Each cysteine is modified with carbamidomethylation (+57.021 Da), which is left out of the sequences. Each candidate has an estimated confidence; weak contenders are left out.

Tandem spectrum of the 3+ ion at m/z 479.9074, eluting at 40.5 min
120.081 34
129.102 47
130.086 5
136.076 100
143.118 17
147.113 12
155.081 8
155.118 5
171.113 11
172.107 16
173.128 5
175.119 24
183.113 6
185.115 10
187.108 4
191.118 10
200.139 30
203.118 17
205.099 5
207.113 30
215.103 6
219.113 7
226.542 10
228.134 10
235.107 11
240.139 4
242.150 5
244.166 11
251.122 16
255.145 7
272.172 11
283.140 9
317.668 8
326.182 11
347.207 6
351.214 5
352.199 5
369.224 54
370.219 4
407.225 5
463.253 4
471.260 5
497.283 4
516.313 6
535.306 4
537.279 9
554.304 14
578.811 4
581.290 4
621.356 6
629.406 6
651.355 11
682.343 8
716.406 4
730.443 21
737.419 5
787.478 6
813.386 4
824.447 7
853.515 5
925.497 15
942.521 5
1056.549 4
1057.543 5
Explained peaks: 147.113 (y1 +K), 244.166 (y2 +P), 407.225 (y3 +Y), 737.419 (y6 +TTK), 824.447 (y7 +S), 925.497 (y8 +T), 463.253 (y8^2), 1056.549 (y9 +M), 235.107 (b2 +YA), 129.102 (y1-H2O), 130.086 (y1-NH3), 207.113 (a2), 120.081 (F immonium), 136.076 (Y immonium), 1057.543 (y9+i)
ID: YAFMTSTTKYPK, near certain
Modified residues: none
Molecular formula: C67H100N14O19S
Calculated mass: 1436.7010 Da
Error: -0.4 ppm
Cleavages seen: 8 of 11
Peptide ends: one end was not made by the enzyme

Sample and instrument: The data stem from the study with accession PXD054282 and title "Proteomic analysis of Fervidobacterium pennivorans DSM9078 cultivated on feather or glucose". Organism(s): Fervidobacterium pennivorans DSM 9078. Experimental condition: strain: DSM 9078; genome: CP003260. The digesting enzyme was trypsin. Spectra were acquired on Orbitrap Exploris 480.